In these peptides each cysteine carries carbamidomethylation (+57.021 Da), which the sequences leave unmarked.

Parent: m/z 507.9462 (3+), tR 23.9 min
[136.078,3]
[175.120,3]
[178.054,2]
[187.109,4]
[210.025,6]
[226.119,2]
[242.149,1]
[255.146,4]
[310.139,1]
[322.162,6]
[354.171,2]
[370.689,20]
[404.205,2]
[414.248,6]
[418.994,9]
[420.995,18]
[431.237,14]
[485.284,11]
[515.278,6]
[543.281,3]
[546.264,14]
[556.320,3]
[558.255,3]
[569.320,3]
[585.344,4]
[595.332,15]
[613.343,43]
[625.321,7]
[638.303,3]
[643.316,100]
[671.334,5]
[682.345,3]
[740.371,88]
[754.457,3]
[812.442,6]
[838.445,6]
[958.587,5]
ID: QRVAGTPAGAGAAAAPR
Confidence: 90%
Alternative assignments: none found
Modified residues: none | Molecular formula: C63H108N24O20 | Cleavages seen: 6 of 16 | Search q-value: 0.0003 | Protein: Peroxisome biogenesis 22-like (CHLRE_06g283150v5, A0A2K3DPS4) | Protein's organism: Chlamydomonas reinhardtii | Precursor neutral mass: 1520.817 Da | Residues the ladder does not order: Q1-T6, A8-G11, A14-P16
Peaks accounted for:
613.343,b6
595.332,b6-H2O
485.284,y5
812.442,y10
414.248,y4
585.344,a6
255.146,y2-NH3
556.320,y6
175.120,y1
226.119,internal PAG

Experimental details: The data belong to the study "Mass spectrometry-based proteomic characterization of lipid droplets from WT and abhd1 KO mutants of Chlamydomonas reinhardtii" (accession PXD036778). Sample: Chlamydomonas reinhardtii. The sample: material: isolated lipid droplets; treatment: nitrogen starvation; genotype: wild type. Protein cleavage by trypsin. For these measurements the instrument was Q Exactive HF.